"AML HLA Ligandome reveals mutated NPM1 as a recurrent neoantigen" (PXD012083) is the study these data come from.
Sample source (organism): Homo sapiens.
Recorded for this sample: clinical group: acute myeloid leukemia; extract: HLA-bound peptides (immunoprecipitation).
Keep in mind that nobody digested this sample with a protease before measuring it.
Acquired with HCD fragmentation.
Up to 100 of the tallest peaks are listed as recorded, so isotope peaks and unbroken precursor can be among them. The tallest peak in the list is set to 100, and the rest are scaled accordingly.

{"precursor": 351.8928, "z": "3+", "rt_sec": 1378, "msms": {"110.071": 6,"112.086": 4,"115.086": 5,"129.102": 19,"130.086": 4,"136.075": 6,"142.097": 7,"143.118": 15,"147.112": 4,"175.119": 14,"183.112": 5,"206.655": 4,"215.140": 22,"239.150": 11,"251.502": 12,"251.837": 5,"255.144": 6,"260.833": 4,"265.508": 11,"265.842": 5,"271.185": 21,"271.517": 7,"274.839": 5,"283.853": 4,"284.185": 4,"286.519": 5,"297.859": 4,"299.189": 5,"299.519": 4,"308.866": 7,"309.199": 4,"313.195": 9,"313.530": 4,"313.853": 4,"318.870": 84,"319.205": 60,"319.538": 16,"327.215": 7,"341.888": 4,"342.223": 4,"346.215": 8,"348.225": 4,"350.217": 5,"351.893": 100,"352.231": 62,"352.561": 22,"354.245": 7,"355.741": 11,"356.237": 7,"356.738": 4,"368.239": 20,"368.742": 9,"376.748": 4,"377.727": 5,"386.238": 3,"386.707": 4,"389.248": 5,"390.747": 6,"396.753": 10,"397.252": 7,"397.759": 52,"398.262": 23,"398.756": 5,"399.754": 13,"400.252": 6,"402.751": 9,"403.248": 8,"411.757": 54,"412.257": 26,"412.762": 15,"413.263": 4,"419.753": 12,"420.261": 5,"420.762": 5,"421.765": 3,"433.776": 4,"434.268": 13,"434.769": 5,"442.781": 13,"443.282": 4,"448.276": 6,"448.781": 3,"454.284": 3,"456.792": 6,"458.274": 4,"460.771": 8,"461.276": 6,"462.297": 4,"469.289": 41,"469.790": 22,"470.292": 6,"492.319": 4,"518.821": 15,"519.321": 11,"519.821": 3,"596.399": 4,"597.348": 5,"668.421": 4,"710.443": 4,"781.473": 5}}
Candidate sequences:
* VRALRRSPV [0.99]
PTMs: none
Calculated mass: 1052.6567 Da
Share of listed intensity explained: 47%
From protein: rRNA methyltransferase 3, mitochondrial (MRM3, Q9HC36)
Neutral mass: 1052.657 Da
Order not fixed by the main ion series: L4-R5, P8-V9
Peak identities: immonium R-NH3 = 112.086, y2 = 215.140, b2-NH3 = 239.150, y8³⁺ = 318.870, y8³⁺ 13C = 319.205, y8³⁺ 13C2 = 319.538, b3 = 327.215, precursor-NH3³⁺ = 346.215, precursor³⁺ = 351.893, b6-NH3²⁺ = 368.239, b6-NH3²⁺ 13C = 368.742, b6²⁺ = 376.748, y7-H2O²⁺ = 390.747, y7²⁺ = 399.754, y7²⁺ 13C = 400.252, b7-NH3²⁺ = 411.757, b7-NH3²⁺ 13C = 412.257, b7-NH3²⁺ 13C2 = 412.762, b7-NH3²⁺ 13C3 = 413.263, y4 = 458.274, y8-NH3²⁺ = 469.289, y8-NH3²⁺ 13C = 469.790, y8-NH3²⁺ 13C2 = 470.292, b5 = 596.399, y5-NH3 = 597.348, y6-NH3 = 710.443, y7-NH3 = 781.473